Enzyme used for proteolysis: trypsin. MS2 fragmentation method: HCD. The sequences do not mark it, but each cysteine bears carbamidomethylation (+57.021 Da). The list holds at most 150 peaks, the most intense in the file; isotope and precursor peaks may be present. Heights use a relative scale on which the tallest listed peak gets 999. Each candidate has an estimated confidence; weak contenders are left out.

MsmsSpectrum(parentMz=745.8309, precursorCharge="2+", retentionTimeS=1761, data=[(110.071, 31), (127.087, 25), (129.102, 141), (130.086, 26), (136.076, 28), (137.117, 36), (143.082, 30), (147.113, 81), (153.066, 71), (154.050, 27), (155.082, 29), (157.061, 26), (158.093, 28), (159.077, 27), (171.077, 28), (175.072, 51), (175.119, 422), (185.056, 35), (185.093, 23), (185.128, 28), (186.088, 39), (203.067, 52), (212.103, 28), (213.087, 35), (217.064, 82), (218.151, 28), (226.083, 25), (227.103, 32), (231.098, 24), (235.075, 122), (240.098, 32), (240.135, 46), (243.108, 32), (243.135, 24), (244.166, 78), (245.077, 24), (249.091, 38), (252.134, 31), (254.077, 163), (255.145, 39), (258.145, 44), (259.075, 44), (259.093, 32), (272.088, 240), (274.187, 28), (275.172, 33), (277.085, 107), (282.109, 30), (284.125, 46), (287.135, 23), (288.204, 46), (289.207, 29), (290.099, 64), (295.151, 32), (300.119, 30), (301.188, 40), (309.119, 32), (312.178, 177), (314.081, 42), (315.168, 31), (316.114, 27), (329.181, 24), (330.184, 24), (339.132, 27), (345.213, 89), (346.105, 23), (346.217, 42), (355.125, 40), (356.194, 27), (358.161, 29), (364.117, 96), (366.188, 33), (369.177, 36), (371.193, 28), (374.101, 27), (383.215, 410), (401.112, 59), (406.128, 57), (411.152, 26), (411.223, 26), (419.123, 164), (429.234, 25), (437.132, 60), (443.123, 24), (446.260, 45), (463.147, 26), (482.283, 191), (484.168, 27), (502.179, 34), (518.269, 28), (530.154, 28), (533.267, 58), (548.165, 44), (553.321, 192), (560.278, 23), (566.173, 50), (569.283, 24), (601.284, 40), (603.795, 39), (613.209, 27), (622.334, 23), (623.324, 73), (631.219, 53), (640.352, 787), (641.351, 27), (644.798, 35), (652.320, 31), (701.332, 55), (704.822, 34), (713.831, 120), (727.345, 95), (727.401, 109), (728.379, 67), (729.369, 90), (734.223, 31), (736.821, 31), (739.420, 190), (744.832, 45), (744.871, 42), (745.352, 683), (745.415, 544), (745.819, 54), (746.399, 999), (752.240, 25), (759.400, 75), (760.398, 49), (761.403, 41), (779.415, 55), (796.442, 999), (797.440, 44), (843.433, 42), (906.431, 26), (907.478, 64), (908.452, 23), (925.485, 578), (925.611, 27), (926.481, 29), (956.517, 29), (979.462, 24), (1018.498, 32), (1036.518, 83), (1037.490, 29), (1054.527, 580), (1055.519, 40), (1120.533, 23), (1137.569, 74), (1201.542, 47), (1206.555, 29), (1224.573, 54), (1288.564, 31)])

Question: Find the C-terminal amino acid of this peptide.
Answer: That is arginine (R).

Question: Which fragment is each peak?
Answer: imm H at 110.071, y1-NH3 at 158.093, internal-SA at 159.077, a2 at 175.072, y1 at 175.119, b2-H2O at 185.056, b2 at 203.067, internal-SM(ox)-H2O at 217.064, internal-EE-CO at 231.098, internal-SM(ox) at 235.075, internal-VSA-H2O at 240.135, internal-M(ox)E-CO at 249.091, internal-VSA at 258.145, internal-M(ox)E-H2O at 259.075, internal-EE at 259.093, b3-H2O at 272.088, internal-M(ox)E at 277.085, b3 at 290.099, y2-NH3 at 295.151, y2 at 312.178, internal-GVSA at 315.168, internal-EEG at 316.114, internal-SAVA at 329.181, internal-SM(ox)E-H2O at 346.105, internal-SM(ox)E at 364.117, y3-NH3 at 366.188, y3 at 383.215, internal-M(ox)EE at 406.128, b4-H2O at 419.123, b4 at 437.132, internal-M(ox)EEG at 463.147, y4 at 482.283, b5-CH4SO at 502.179, b5-H2O at 548.165, y5 at 553.321, b5 at 566.173, y11-CH4SO^2 at 569.283, y11^2 at 601.284, y6-NH3 at 623.324, b6-CH4SO at 631.219, y6 at 640.352, y6 M+1 at 641.351, y12^2 at 644.798, precursor-CH4SO^2 at 713.831, b7-H2O at 734.223, precursor-H2O^2 at 736.821, y7 at 739.420, b7 at 752.240, y8-NH3 at 779.415, y8 at 796.442, y8 M+1 at 797.440, y9-H2O at 907.478, y9-NH3 at 908.452, y9 at 925.485, y9 M+1 at 926.481, y10-H2O at 1036.518, y10 at 1054.527, y11-CH4SO at 1137.569

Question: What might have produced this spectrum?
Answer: DSSM(ox)EEGVSAVAHR (confidence 0.99)

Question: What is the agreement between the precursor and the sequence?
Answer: The computed m/z is 745.8306; the error is therefore +0.4 ppm.

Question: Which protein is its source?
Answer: V-type proton ATPase 116 kDa subunit a 3 (TCIRG1, Q13488), residues 338 to 351.

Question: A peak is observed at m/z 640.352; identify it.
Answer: The peak at m/z 640.352 belongs to y6, i.e. the last 6 residues (SAVAHR), charge 1+.

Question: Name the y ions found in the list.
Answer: y1, y2, y3, y4, y5, y6, y7, y8, y9, y10, y11 and y12.